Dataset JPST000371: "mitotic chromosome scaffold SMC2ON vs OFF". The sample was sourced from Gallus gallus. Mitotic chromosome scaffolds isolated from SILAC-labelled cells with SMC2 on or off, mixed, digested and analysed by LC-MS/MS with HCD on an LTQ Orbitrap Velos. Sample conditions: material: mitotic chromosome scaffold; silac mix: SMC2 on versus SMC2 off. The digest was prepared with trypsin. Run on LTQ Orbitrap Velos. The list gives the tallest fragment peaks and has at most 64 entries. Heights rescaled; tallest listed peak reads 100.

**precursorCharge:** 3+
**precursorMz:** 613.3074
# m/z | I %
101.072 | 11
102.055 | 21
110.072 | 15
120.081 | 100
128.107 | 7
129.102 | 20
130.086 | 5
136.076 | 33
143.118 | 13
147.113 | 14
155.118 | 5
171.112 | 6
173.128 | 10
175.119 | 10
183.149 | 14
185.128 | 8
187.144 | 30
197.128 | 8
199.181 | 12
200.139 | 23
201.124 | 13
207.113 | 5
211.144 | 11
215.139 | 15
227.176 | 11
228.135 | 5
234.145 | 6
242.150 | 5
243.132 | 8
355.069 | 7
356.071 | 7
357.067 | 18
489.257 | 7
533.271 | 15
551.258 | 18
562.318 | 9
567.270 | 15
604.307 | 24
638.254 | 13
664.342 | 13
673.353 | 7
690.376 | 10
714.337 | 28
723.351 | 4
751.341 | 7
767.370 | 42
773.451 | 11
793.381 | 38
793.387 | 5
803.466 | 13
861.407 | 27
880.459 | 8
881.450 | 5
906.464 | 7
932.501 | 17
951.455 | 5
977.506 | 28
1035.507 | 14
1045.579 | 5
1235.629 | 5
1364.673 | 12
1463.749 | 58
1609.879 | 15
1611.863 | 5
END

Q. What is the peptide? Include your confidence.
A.
* HC[Carbamidomethyl]LGVFFPLYAYANR[Label:13C(6)15N(4)], very high

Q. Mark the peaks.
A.
- 120.081: F immonium
- 767.370: y6
- 136.076: Y immonium
- 977.506: y8
- 714.337: b6
- 861.407: b7
- 604.307: y5
- 567.270: b5
- 533.271: y4
- 110.072: H immonium
- 185.128: y1
- 880.459: y7
- 489.257: y8++

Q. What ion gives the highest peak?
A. The annotation at m/z 120.081 is F immonium, which stands for the immonium ion of phenylalanine.

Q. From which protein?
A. Non-SMC condensin I complex subunit G (NCAPG, A0A1D5PE93), residues 756 to 770.

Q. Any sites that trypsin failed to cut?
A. No site was missed.

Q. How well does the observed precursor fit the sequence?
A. theoretical_mz=613.3076; error=-0.3 ppm.